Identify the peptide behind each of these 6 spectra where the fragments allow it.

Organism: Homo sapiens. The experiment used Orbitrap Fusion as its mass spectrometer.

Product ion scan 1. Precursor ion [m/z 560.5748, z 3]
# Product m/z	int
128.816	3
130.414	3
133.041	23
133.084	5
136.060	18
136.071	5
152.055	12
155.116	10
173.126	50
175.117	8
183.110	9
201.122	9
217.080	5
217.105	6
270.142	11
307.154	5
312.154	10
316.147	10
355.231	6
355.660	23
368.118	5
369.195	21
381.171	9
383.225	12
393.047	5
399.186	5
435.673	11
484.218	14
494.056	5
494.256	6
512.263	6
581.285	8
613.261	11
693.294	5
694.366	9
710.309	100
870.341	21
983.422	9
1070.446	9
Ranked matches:
1. SLS[Phospho]IESLC[Carbamidomethyl]PEDGHR	50%
2. S[Phospho]LSIESLC[Carbamidomethyl]PEDGHR	45%
Source protein: StAR-related lipid transfer protein 8 (STARD8, Q92502)
Neutral mass: 1678.703 Da
Ions assigned (best match):
mz,ion
133.041,imm C(cam)
173.126,a2
175.117,y1
183.110,b2-H2O
201.122,b2
217.080,int(ES)
270.142,b3-H3PO4
355.660,y6 2+
368.118,b3
369.195,y3
383.225,b4-H3PO4
435.673,y7 2+
484.218,y4
512.263,b5-H3PO4
613.261,y5
710.309,y6
870.341,y7
983.422,y8
1070.446,y9

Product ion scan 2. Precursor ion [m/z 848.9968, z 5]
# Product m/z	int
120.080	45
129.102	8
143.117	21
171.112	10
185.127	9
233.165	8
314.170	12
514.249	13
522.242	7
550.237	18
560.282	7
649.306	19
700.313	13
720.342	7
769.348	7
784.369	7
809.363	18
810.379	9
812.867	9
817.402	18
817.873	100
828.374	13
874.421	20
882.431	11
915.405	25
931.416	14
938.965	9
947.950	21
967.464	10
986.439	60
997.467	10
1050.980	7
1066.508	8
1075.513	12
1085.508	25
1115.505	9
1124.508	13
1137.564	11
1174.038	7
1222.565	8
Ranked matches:
1. AVSPPHLDGPPS[Phospho]PR[Label:13C(6)15N(4)]S[Phospho]PVIGSEVFLPNSNHVASGAGEAEER[Label:13C(6)15N(4)]	90%
2. AVS[Phospho]PPHLDGPPSPR[Label:13C(6)15N(4)]S[Phospho]PVIGSEVFLPNSNHVASGAGEAEER[Label:13C(6)15N(4)]	5%
Mods: phosphorylation on S12, a heavy SILAC label on R14, phosphorylation on S15 and a heavy SILAC label on R40
Source protein: Protein PML (PML, P29590)
Neutral mass: 4239.948 Da
Ions assigned (best match):
mz,ion
120.080,imm F
143.117,a2
171.112,b2
185.127,y1
314.170,y2
514.249,y4
550.237,int(PNSNH)
560.282,int(PPHLD)
649.306,int(PNSNHV)
700.313,y6
769.348,y15 2+
784.369,b15-H3PO4 2+
809.363,y16-NH3 2+
817.873,y16 2+
828.374,y8
882.431,b17-H3PO4 2+
915.405,y9
931.416,b17 2+
938.965,b18-H3PO4 2+
947.950,y18 2+
986.439,y10
1050.980,b20-H2O 2+
1075.513,b21-H3PO4 2+
1085.508,y11
1115.505,b21-H2O 2+
1124.508,b21 2+
1137.564,b12-H3PO4
1174.038,b22 2+
1222.565,y12

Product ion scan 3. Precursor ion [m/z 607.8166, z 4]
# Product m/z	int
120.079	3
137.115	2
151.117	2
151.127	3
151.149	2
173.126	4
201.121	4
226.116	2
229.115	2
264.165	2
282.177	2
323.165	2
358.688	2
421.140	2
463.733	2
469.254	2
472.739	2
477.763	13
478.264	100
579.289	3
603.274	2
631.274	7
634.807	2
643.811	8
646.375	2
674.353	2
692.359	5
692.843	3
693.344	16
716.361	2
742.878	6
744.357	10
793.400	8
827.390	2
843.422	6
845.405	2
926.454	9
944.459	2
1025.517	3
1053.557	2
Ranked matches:
1. SR[Label:13C(6)15N(4)]S[Phospho]PLLVTVVESDPR[Label:13C(6)15N(4)]PQGQPR[Label:13C(6)15N(4)]	80%
2. S[Phospho]R[Label:13C(6)15N(4)]SPLLVTVVESDPR[Label:13C(6)15N(4)]PQGQPR[Label:13C(6)15N(4)]	15%
Source protein: Protein TASOR 2 (TASOR2, Q5VWN6)
Neutral mass: 2427.237 Da
Ions assigned (best match):
mz,ion
173.126,int(VT-CO)
201.121,int(VT)
226.116,int(PQ)
229.115,int(VE)
264.165,y2-H2O
282.177,y2
323.165,b3-H3PO4
421.140,b3
463.733,b8-H2O 2+
472.739,b8 2+
478.264,y8 2+
579.289,y10 2+
603.274,a5
631.274,b5
634.807,y11-H2O 2+
643.811,y11 2+
646.375,b6-H3PO4
674.353,int(PR[Label:13C(6)15N(4)]PQGQ)
692.359,y6
693.344,y12 2+
716.361,a6
742.878,y13 2+
744.357,b6
793.400,y14 2+
843.422,b7
926.454,b8-H2O
1025.517,b9-H2O

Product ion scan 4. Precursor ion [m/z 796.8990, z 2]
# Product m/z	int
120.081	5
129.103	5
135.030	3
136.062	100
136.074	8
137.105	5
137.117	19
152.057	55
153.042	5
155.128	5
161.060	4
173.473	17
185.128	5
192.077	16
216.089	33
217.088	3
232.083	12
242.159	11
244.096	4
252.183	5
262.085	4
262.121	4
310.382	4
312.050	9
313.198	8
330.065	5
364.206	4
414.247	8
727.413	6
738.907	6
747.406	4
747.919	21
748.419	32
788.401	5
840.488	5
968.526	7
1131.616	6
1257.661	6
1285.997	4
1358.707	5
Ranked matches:
1. K[Label:13C(6)15N(2)]TGS[Phospho]YGALAEITASK[Label:13C(6)15N(2)]	90%
2. K[Label:13C(6)15N(2)]T[Phospho]GSYGALAEITASK[Label:13C(6)15N(2)]	5%
Mods: a heavy SILAC label on K1, phosphorylation on S4 and a heavy SILAC label on K15
Source protein: Protein phosphatase 1 regulatory subunit 12A (PPP1R12A, O14974)
Neutral mass: 1591.783 Da
Ions assigned (best match):
mz,ion
136.074,imm Y
137.117,y1-H2O
155.128,y1
242.159,y2
313.198,y3
364.206,y7 2+
414.247,y4
727.413,y7
747.919,prec-H3PO4 2+
748.419,prec-H3PO4 2+ isotope
788.401,prec-NH3 2+
840.488,y8
968.526,y10
1131.616,y11
1257.661,y13-H3PO4
1358.707,y14-H3PO4

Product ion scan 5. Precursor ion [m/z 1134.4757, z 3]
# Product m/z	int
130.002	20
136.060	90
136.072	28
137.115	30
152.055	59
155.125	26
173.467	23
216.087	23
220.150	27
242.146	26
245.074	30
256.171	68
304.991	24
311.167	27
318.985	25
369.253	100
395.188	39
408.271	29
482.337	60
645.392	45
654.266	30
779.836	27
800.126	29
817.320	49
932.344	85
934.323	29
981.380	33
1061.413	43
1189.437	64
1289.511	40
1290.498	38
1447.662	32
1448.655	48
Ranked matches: not identified
Neutral mass: 3400.405 Da

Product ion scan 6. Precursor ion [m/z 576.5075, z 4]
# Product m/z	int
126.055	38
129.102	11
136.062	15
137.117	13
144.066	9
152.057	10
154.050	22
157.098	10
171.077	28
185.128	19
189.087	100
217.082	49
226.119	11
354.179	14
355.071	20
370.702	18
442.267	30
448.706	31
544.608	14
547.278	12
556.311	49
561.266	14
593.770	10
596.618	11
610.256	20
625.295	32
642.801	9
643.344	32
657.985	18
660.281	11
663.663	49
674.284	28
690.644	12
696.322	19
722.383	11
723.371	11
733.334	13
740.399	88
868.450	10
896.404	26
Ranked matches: none found
Neutral mass: 2302.001 Da